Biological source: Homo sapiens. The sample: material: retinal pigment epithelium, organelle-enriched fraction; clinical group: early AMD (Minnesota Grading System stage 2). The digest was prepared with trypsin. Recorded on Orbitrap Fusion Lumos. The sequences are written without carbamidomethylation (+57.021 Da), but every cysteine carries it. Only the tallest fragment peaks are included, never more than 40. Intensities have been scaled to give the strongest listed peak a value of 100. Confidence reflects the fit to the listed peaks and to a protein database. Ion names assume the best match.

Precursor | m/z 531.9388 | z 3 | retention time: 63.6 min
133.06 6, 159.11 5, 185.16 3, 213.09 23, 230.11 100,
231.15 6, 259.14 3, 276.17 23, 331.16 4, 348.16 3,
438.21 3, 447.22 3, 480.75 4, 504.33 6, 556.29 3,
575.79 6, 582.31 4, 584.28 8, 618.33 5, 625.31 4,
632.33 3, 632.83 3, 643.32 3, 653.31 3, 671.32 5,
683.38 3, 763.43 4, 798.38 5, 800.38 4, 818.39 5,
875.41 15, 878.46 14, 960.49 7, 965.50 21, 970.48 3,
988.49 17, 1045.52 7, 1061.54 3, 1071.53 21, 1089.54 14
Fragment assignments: 230.11 -> y2, 213.09 -> y2-17, 276.17 -> b2, 584.28 -> int PSYVH, 133.06 -> y1, 575.79 -> b10^2, 671.32 -> int PSYVHS, 331.16 -> y3, 348.16 -> int PSY, 447.22 -> int PSYV, 632.83 -> b11^2 iso1, 632.33 -> b11^2, 259.14 -> b2-17
Top candidate: FKPSYVHSFGLTPN, 90%
Calculated monoisotopic mass: 1592.7987 Da
Intensity explained: 49%
Protein match: Retinoid isomerohydrolase (RPE65, Q16518)
Protein positions: 235-248
Taxon: Homo sapiens
Cleavage: one end was not made by the enzyme
Residues whose order the peaks leave open: F1-K2, P3-G10